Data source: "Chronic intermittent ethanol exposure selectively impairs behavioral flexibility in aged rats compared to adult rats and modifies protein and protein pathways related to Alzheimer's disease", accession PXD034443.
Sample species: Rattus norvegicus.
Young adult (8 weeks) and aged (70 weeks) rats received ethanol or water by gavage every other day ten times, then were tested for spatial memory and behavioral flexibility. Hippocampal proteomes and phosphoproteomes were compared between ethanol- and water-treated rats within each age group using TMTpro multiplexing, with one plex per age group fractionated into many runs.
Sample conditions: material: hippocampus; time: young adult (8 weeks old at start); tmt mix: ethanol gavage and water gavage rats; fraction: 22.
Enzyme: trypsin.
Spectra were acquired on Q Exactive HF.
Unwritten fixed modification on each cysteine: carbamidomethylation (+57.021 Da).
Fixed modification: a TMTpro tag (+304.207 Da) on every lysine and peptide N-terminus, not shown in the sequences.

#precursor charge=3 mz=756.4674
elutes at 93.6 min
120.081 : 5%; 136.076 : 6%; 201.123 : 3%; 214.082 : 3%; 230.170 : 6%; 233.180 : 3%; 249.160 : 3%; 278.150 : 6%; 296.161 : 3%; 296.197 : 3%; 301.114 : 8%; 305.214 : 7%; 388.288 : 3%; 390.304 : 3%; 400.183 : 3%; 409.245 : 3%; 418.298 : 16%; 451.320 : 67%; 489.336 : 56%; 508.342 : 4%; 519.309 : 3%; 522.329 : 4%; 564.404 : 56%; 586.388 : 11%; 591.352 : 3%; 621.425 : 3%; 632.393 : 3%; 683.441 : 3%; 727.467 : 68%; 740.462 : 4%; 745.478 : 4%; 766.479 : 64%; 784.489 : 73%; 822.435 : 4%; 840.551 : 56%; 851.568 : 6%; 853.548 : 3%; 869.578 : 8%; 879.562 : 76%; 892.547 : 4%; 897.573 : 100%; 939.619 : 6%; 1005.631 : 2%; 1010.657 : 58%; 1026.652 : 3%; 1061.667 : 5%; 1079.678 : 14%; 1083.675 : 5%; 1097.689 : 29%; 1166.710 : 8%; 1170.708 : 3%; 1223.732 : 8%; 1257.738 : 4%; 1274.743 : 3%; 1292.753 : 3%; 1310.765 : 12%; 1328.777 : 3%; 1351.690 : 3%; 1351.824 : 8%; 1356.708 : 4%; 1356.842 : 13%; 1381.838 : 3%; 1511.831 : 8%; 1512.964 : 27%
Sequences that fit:
1) IAPPTIISSGSVLYIK | confident, 99%
Modifications: only the fixed ones; Elemental formula: C94[13C]14H181N19[15N]4O28; Error: +0.3 ppm; Intensity explained: 84%; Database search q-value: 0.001; Protein match: Neuropilin-2 (Nrp2, O35276); Species: Rattus norvegicus; Neutral mass: 2266.380 Da; Cleavage: one end was not made by the enzyme; Stretches of unproven order: none
Interpreted peaks: 136.076 = imm. Y; 201.123 = int(IS); 278.150 = int(PPT-H2O); 296.161 = int(PPT); 305.214 = intact tag; 390.304 = a1; 409.245 = int(PPTI); 418.298 = b1; 451.320 = y1; 489.336 = b2; 522.329 = int(PPTII); 564.404 = y2; 586.388 = b3; 683.441 = b4; 727.467 = y3; 766.479 = b5-H2O; 784.489 = b5; 840.551 = y4; 869.578 = a6; 879.562 = b6-H2O; 897.573 = b6; 939.619 = y5; 1010.657 = b7; 1026.652 = y6; 1079.678 = b8-H2O; 1083.675 = y7; 1097.689 = b8; 1166.710 = b9-H2O; 1170.708 = y8; 1223.732 = b10-H2O; 1257.738 = y9; 1310.765 = b11-H2O; 1328.777 = b11